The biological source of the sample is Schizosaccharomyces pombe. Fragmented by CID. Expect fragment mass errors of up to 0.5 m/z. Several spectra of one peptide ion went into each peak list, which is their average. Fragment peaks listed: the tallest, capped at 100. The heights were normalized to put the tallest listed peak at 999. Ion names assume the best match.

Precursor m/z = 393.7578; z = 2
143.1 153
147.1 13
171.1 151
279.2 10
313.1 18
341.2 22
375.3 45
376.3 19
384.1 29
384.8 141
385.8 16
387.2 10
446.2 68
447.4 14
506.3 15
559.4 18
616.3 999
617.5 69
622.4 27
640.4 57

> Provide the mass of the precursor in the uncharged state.
(m/z − 1.00728) × 2 = 785.501 Da.

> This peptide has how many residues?
The peptide has 8 residues.

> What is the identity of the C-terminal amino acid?
Lysine (K).

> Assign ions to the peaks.
147.1 is y1+ +K; 446.2 is y4+ +SLV; 616.3 is y6+ +GL; 171.1 is b2+ +GI; 640.4 is b7+; 622.4 is b7-H2O+; 143.1 is a2+; 384.8 is precursor-H2O++; 447.4 is y4+ isotope

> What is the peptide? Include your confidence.
GIGLSLVK, 99%

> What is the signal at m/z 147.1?
The signal at m/z 147.1 corresponds to y1+, namely the last residue (K), charge 1+.

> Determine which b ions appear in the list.
b2 and b7.